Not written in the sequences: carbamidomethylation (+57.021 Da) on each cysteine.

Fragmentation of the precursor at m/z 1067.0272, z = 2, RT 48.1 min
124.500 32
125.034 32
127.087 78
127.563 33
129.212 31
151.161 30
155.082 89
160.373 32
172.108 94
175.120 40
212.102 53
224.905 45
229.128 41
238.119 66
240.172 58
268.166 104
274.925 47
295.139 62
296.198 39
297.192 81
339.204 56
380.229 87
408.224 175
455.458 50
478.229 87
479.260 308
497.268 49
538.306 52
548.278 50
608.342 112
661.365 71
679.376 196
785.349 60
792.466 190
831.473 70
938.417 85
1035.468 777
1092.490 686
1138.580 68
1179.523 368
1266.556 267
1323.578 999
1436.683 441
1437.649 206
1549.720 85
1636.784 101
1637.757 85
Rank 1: TGPGLASLLGSSGPPGSSSSSSSR (confidence 90%)
Modified residues: none; Theoretical neutral mass: 2132.0346 Da; Precursor error: +2.5 ppm; Backbone bonds with an ion: 8 of 23; Protein match: Proteasomal ubiquitin receptor ADRM1 (ADRM1, Q16186); Taxon: Homo sapiens; Order not fixed by the main ion series: T1-A6, S7-L9, P15-S23
What each peak is:
175.120: y1
938.417: y10
1035.468: y11
1092.490: y12
1179.523: y13
1266.556: y14
1323.578: y15
1636.784: y18
497.268: b6
238.119: b3-H2O
295.139: b4-H2O
408.224: b5-H2O
479.260: b6-H2O
679.376: b8-H2O
792.466: b9-H2O
127.087: int. GP-CO
155.082: int. GP
212.102: int. GPG
268.166: int. PGL
339.204: int. PGLA

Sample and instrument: Biological source: Homo sapiens. Method used for fragmentation: HCD.